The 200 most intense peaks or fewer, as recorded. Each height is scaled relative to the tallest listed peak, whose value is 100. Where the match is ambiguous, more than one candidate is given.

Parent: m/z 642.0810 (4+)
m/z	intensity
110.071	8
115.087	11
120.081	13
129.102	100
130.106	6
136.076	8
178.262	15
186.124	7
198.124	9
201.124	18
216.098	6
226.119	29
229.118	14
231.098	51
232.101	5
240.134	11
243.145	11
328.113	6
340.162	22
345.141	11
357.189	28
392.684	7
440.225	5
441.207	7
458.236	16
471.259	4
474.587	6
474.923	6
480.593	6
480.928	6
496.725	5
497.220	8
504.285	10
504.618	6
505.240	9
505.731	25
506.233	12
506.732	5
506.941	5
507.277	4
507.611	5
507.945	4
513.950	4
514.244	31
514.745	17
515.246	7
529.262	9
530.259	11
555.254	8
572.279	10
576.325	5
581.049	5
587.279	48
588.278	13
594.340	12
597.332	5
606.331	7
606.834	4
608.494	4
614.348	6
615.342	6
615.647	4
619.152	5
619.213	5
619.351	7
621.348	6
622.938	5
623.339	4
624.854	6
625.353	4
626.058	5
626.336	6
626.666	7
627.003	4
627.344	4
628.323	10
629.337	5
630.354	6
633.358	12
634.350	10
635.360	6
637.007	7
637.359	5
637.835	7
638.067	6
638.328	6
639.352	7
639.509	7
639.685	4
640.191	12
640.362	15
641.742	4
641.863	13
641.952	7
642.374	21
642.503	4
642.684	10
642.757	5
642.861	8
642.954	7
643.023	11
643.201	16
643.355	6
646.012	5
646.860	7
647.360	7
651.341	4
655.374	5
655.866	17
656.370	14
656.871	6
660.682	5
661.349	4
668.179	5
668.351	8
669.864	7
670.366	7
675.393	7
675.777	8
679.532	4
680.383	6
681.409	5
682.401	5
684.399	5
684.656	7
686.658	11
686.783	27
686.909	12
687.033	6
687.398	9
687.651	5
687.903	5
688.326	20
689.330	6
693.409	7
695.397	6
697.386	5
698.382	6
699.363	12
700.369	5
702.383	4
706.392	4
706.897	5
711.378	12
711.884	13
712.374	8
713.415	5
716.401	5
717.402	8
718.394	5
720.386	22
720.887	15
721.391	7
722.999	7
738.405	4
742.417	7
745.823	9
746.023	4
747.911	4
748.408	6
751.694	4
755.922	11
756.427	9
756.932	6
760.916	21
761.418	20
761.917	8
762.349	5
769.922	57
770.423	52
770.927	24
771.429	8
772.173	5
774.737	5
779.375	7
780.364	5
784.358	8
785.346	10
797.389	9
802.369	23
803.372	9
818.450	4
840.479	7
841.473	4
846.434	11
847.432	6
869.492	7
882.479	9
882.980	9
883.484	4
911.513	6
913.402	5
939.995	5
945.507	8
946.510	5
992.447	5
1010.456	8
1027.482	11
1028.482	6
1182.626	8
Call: VEKGDVAFVKHQTVPQNTGGKNPD
Certainty: confident, 99%
Alternative assignments: none
Calculated monoisotopic mass: 2564.2983 Da
Mass error: -1.3 ppm
Explained intensity: 47%
From protein: Serotransferrin (TF, P02787)
Neutral mass: 2564.295 Da
Labelled peaks:
m/z 769.92: b14^2
m/z 770.42: b14^2 M+1
m/z 231.10: y2
m/z 587.28: y6
m/z 514.24: y10^2
m/z 226.12: int PQ
m/z 357.19: int GGKN
m/z 505.73: y10-17^2
m/z 770.93: b14^2 M+2
m/z 802.37: y8
m/z 340.16: int PQN
m/z 720.39: b13^2
m/z 760.92: b14-18^2
m/z 761.42: b14-18^2 M+1
m/z 688.33: y7
m/z 201.12: a2
m/z 514.75: y10^2 M+1
m/z 720.89: b13^2 M+1
m/z 229.12: b2
m/z 588.28: y6 M+1
m/z 711.88: b13-18^2 M+1
m/z 120.08: Imm-F
m/z 711.38: b13-18^2
m/z 699.36: b7
m/z 506.23: y10-17^2 M+1
m/z 345.14: y3
m/z 1027.48: y10
m/z 846.43: b8
m/z 243.15: int KN
m/z 530.26: y5
m/z 785.35: y8-17
m/z 198.12: int PQ-28
m/z 505.24: y10-18^2
m/z 882.48: b16^2
m/z 803.37: y8 M+1
m/z 882.98: b16^2 M+1
m/z 529.26: b5
m/z 761.92: b14-18^2 M+2
m/z 110.07: Imm-H
m/z 1010.46: y10-17
m/z 771.43: b14^2 M+3
m/z 555.25: int PQNTGG
m/z 945.51: b9
m/z 784.36: y8-18
m/z 515.25: y10^2 M+2
m/z 186.12: int KG
m/z 721.39: b13^2 M+2
m/z 441.21: int PQNT
m/z 669.86: b12^2
m/z 670.37: b12^2 M+1
m/z 392.68: y8-18^2
m/z 1028.48: y10 M+1
m/z 689.33: y7 M+1
m/z 847.43: b8 M+1
m/z 216.10: int NT
m/z 480.59: b13^3
m/z 328.11: y3-17
m/z 480.93: b13^3 M+1
m/z 700.37: b7 M+1
m/z 913.40: y9-17
m/z 232.10: y2 M+1
m/z 506.73: y10-17^2 M+2
m/z 946.51: b9 M+1
m/z 661.35: b12-17^2
m/z 818.45: b15^2
m/z 883.48: b16^2 M+2

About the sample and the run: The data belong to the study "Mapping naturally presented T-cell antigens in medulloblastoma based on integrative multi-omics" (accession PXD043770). Species: Homo sapiens. The peptides were not produced by a protease digestion step. How were the spectra acquired? On Orbitrap Fusion Lumos, using HCD.